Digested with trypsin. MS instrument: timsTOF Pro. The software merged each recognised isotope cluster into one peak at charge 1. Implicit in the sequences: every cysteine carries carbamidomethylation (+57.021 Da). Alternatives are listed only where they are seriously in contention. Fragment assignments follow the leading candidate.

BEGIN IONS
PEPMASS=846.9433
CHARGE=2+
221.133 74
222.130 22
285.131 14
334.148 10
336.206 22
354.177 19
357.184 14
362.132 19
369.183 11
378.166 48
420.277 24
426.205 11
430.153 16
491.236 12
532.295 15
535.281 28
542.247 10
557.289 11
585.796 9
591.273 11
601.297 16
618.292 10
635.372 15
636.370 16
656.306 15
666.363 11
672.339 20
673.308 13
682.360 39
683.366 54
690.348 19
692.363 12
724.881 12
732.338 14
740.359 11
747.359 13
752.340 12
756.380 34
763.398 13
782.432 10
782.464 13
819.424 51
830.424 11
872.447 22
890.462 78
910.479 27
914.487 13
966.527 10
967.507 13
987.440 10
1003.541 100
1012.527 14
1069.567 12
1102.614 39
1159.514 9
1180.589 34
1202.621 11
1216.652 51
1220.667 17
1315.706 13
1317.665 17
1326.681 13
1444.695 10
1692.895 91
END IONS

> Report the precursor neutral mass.
From (m/z − 1.00728) × 2 we get 1691.872 Da.

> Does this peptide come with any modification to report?
The answer is no.

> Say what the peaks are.
ion	m/z
y4+	535.281
y5+	682.360
y6+	819.424
y7+	890.462
y8+	1003.541
y9+	1102.614
y10+	1216.652
y11+	1315.706
b3+	378.166
b5+	591.273
b6+	690.348
y7-H2O+	872.447
b6-H2O+	672.339
b6-NH3+	673.308
b11-H2O+	1326.681
a2+	221.133

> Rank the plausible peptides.
TFEVNVLAHFWTTK, 99%

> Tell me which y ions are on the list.
y4, y5, y6, y7, y8, y9, y10 and y11.

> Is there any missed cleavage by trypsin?
No site was missed.